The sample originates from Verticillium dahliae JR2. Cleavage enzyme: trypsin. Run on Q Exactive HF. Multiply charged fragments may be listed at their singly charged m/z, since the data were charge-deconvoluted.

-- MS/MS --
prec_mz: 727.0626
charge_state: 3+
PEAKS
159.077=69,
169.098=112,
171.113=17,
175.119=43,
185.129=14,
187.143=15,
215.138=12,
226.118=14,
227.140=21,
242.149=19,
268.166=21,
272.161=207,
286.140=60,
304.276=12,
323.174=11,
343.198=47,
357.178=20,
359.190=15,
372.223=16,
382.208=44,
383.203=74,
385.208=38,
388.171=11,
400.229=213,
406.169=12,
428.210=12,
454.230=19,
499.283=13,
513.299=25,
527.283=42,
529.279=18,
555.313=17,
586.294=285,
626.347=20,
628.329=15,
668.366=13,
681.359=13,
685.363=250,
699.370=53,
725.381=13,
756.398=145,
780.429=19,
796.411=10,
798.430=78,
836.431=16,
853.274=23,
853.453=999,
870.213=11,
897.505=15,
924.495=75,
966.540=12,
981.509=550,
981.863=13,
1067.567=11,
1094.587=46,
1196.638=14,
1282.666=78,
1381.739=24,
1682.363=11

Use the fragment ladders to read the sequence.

The 3+ precursor ion, m/z 727.0626, has neutral mass 2178.166 Da.

For the y series, read from the C-terminus and start from water plus a proton (19.018):
y1 175.119: +156.101 = R
y3 400.229: +225.110 = a gap, perhaps P + Q
y4 529.279: +129.050 = E
y5 586.294: +57.015 = G
y6 685.363: +99.069 = V
y7 756.398: +71.035 = A
y8 853.453: +97.055 = P
y9 924.495: +71.042 = A
y10 981.509: +57.014 = G
y11 1094.587: +113.078 = L/I
y13 1282.666: +188.079 = a gap, perhaps G + M, or S + T
y14 1381.739: +99.073 = V
How far from the last y ion to MH+? 797.43 = residues not identified by this step

Start at 1.007 (a proton) and follow the b series from the N-terminus:
b2 159.077: +158.070 = a gap, perhaps A + S, or G + T
b3 272.161: +113.084 = L/I
b4 343.198: +71.037 = A
b6 513.299: +170.101 = a gap, perhaps A + V, or G + L/I
b7 628.329: +115.030 = D
b8 699.370: +71.041 = A
b9 798.430: +99.060 = V
b10 897.505: +99.075 = V

Result: {158.070}LA{170.101}DAVV{188.079}LGAPAVGE{225.110}R, incomplete where a mass is shown. I and L are not distinguished.

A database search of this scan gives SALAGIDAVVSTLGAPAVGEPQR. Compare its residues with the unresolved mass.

SA weighs 158.069, for the gap of 158.070.
GI weighs 170.106, for the gap of 170.101.
ST weighs 188.080, for the gap of 188.079.
PQ weighs 225.111, for the gap of 225.110.
Its calculated mass is 2178.164 Da, and the precursor gives 2178.166.

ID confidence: 99%
What each peak is:
y1 175.119
y3 400.229
y4 529.279
y5 586.294
y6 685.363
y7 756.398
y8 853.453
y9 924.495
y10 981.509
y11 1094.587
y13 1282.666
y14 1381.739
b2 159.077
b3 272.161
b4 343.198
b6 513.299
b7 628.329
b8 699.370
b9 798.430
b10 897.505
y3-17 383.203
y8-17 836.431
y9-17(2+) 454.230
b5-18 382.208
b8-18 681.359
b9-18 780.429
b11-18 966.540
b12-18 1067.567
internal-AP 169.098
internal-GI 171.113
internal-AL 185.129
internal-TL-28 187.143
internal-TL 215.138
internal-PQ 226.118
internal-LAG 242.149
internal-PAV 268.166
internal-GID 286.140
internal-AGID 357.178
internal-STLG 359.190
internal-DAVV 385.208